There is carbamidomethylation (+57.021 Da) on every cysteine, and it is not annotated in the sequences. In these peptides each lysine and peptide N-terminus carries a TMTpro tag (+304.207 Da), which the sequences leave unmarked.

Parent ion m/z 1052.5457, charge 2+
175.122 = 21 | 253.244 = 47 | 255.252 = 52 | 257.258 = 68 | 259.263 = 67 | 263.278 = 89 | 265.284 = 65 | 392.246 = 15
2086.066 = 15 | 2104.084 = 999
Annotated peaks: 175.12 y_1; 392.25 b_1; 2104.08 parent
Interpretation: SPSAVQQDNLDEDLIR
How sure: 60%

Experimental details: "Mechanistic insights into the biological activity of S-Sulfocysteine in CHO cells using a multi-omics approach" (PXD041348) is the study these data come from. Origin (species): Cricetulus griseus. Sample details: run type: fraction series; strain: CHO-K1 GS; material: cells; extract: tryptic peptides, high pH reversed-phase fraction; fraction: fraction 1. Protease used: trypsin. Spectra were acquired on timsTOF Pro.